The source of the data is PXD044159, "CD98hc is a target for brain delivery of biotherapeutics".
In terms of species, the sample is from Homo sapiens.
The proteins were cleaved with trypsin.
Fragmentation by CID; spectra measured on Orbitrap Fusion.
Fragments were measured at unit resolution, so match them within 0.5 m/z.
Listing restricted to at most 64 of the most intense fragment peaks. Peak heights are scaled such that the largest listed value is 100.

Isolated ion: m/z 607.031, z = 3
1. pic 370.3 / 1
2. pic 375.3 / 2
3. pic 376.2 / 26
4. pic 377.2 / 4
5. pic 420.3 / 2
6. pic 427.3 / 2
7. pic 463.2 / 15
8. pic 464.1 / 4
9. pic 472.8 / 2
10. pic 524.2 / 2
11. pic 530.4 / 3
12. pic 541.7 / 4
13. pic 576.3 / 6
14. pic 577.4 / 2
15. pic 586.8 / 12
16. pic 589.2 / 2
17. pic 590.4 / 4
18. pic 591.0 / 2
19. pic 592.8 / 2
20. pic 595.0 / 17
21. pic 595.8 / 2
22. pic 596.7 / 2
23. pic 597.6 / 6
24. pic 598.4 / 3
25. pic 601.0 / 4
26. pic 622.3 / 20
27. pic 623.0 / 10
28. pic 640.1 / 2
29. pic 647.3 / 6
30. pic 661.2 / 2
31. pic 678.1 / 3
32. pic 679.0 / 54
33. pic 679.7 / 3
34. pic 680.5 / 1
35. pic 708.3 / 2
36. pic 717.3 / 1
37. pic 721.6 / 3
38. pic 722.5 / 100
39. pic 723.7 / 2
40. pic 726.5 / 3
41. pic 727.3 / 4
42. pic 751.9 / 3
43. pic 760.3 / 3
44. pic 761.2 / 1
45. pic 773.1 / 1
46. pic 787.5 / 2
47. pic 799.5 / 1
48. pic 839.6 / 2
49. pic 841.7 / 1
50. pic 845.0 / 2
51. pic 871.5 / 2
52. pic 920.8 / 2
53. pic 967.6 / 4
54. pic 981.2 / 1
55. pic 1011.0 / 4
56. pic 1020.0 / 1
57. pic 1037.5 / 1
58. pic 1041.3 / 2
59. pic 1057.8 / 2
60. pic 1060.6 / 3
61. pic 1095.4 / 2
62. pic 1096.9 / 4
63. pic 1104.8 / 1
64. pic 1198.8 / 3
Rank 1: (tmt)-MNSVVALDLAISK(tmt) (0.90)
Mods: a TMT 6/10/11-plex tag on the N-terminus and a TMT 6/10/11-plex tag on K13
Chemical formula: C75[13C]8H145N17[15N]2O23S
Monoisotopic mass: 1818.0691 Da
Intensity explained: 64%
Bond coverage: 5 of 12
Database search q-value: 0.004
Source protein: Nidogen-1 (NID1, P14543)
Residues: 1170-1182
Marked peaks: 376.2 [y1], 377.2 [y1 M+1], 463.2 [y2], 464.1 [y2 M+1], 576.3 [y3], 577.4 [y3 M+1], 586.8 [b9^2], 622.3 [b10^2], 647.3 [y4], 661.2 [b4], 679.0 [b11^2], 722.5 [b12^2]